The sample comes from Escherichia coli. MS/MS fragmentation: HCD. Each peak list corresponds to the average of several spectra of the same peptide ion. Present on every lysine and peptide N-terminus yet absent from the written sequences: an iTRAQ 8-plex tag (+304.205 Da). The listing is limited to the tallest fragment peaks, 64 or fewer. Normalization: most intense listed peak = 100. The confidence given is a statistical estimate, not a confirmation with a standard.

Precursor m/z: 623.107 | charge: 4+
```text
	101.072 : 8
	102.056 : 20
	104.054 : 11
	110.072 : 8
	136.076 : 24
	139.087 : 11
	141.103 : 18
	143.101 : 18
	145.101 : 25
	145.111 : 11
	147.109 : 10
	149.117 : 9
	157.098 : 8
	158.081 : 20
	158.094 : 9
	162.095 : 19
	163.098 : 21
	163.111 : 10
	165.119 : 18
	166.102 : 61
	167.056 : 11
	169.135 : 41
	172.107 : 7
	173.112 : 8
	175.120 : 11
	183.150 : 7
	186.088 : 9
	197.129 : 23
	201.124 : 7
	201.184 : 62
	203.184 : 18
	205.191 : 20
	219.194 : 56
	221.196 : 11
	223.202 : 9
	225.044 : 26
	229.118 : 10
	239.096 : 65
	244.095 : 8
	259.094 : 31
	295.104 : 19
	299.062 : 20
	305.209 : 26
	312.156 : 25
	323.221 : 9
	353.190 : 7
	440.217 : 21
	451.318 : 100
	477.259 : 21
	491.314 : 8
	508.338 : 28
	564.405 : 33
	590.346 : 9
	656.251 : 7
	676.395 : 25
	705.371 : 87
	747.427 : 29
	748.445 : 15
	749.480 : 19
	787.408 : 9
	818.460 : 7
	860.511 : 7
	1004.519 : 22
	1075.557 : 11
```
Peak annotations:
ion	m/z
y1 +K	451.318
y2 +L	564.405
y4 +NA	749.480
b2 +GD	477.259
b3 +I	590.346
b4 +D	705.371
b5 +I	818.460
b7 +AD	1004.519
b8 +A	1075.557
PVD internal	312.156
PVDQ internal	440.217
immonium Q	101.072
cleaved tag	305.209
Candidate: GDIDIADALPVDQLNALK
Estimated probability: 0.99
Modifications: only the fixed ones | Elemental formula: C96[13C]14H185N27[15N]2O35 | Cleavages seen: 9 of 17 | Protein's organism: Escherichia coli | Order not fixed by the main ion series: G1-D2, A6-D7, L9-L14, N15-A16